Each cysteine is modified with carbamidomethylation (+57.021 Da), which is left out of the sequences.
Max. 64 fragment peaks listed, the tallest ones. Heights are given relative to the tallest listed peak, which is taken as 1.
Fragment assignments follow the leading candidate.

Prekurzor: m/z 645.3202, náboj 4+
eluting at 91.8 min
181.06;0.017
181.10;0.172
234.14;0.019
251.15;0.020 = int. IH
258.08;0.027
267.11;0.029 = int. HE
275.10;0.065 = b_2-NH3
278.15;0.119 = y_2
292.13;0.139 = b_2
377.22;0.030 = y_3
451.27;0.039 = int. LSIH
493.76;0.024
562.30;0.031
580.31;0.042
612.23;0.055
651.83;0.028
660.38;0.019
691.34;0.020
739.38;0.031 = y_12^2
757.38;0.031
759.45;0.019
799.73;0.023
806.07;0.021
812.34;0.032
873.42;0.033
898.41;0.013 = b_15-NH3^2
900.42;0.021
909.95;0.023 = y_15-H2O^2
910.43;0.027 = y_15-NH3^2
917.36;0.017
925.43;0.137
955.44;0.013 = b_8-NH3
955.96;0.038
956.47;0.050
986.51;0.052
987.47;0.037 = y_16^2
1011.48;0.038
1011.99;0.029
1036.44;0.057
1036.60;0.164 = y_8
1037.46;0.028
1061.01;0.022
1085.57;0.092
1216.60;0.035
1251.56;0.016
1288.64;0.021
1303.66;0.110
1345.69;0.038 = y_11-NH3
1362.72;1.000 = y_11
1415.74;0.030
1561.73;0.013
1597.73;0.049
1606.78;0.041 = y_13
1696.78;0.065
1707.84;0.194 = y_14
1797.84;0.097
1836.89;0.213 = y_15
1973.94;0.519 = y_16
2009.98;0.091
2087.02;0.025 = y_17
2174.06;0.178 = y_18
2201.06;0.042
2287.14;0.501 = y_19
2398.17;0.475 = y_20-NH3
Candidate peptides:
1. YQLSIHETEDPNDNRYLLVMK	high
Modifications: none
Chemical formula: C113H176N30O37S
Precursor error: -0.6 ppm
Cleavages seen: 12 of 20
Protein: Sodium/potassium-transporting ATPase subunit alpha (LOC113060017, A0A6P6LIZ5)
Measured neutral mass: 2577.252 Da

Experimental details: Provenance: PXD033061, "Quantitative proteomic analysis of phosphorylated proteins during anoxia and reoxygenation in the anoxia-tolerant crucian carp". Sample: Carassius carassius. Conditions of this sample: material: brain; extract: phosphopeptides (TiO2 enrichment). The proteins underwent trypsin digestion. Analysis was carried out on Q Exactive.